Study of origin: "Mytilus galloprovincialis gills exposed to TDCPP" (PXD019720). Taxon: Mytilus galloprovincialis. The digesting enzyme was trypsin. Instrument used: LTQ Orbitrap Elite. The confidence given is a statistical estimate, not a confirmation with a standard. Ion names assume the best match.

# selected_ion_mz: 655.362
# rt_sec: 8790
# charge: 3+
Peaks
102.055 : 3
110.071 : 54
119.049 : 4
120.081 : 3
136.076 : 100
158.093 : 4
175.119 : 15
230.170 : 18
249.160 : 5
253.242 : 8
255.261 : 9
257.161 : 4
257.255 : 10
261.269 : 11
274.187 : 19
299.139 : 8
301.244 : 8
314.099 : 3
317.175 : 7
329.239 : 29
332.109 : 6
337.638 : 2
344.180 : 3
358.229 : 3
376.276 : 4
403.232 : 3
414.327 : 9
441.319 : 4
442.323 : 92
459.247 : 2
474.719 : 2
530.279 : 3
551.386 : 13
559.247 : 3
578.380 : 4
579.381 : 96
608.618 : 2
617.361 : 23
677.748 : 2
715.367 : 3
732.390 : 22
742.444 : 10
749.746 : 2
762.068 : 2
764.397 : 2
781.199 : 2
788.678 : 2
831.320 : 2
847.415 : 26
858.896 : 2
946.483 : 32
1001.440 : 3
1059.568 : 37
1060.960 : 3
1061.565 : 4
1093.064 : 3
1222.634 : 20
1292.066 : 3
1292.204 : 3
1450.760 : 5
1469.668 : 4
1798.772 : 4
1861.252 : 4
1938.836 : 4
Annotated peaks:
E immonium: 102.055
H immonium: 110.071
Y immonium: 136.076
y1-NH3: 158.093
y1: 175.119
whole tag: 230.170
y2-NH3: 257.161
y2: 274.187
a1: 301.244
int DDT-H2O: 314.099
b1: 329.239
int DDT: 332.109
int TLE: 344.180
y3: 403.232
a2: 414.327
b2: 442.323
a3: 551.386
b3: 579.381
y5: 617.361
y6-NH3: 715.367
y6: 732.390
b4: 742.444
y7: 847.415
y8: 946.483
y9: 1059.568
y10: 1222.634
Rank 1: [+229.1629]-VIHYYLVDDTLEVR, 0.99
Modifications: a TMT 6/10/11-plex tag on the N-terminus | Theoretical neutral mass: 1963.0618 Da | Matched intensity: 81% | Backbone bonds with an ion: 12 of 13 | Protein match: EF-hand domain-containing protein 1 (MGAL_10B034900, A0A8B6DR40) | Protein positions: 1415-1428 | Protein's organism: Mytilus galloprovincialis | Precursor neutral mass: 1963.064 Da | Order not fixed by the main ion series: T10-L11